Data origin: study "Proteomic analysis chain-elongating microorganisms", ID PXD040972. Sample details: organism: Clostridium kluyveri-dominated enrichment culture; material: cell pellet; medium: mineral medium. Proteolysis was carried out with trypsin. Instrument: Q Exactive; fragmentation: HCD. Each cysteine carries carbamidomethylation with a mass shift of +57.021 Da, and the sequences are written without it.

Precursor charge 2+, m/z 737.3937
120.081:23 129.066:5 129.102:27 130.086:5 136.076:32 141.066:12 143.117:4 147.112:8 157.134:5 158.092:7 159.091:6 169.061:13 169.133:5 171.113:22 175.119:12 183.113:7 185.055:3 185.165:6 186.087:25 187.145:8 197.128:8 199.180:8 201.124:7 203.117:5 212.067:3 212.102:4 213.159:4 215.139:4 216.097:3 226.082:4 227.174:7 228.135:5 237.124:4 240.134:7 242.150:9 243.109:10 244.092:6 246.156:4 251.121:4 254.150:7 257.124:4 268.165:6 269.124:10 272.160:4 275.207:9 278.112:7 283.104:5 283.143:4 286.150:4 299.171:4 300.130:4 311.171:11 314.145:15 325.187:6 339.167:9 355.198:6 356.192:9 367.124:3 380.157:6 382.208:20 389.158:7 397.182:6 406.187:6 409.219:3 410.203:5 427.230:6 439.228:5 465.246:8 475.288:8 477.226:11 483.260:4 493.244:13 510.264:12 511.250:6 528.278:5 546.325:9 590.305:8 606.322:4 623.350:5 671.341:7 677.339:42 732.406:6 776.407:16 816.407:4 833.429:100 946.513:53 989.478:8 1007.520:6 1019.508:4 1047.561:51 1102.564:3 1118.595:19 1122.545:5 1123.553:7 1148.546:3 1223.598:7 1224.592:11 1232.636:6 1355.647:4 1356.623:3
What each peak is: {"833.429": "y8", "946.513": "y9", "1047.561": "y10", "677.339": "y6", "186.087": "internal AN", "171.113": "b2", "1118.595": "y11", "776.407": "y7", "314.145": "internal GANA", "175.119": "y1", "510.264": "b6-H2O", "477.226": "y4", "243.109": "internal GAN", "242.150": "b3", "356.192": "b4", "339.167": "b4-NH3", "197.128": "internal TL-H2O", "590.305": "y5", "465.246": "y9-NH3++", "187.145": "internal TL-CO", "183.113": "internal SL-H2O", "201.124": "internal SL", "254.150": "internal TLG-H2O", "158.092": "y1-NH3", "389.158": "y3-NH3", "511.250": "b6-NH3", "427.230": "b5", "1232.636": "y12", "406.187": "y3", "623.350": "b7-H2O", "410.203": "b5-NH3", "129.066": "internal GA", "528.278": "b6", "143.117": "a2", "816.407": "y8-NH3", "246.156": "y2", "257.124": "internal ANA", "215.139": "internal TL", "272.160": "internal TLG", "409.219": "b5-H2O"}
Proposed sequence: LGANATLGVSLACAR
Confidence in the match: secure
Mods: only the fixed ones | Formula: C61H108N20O20S | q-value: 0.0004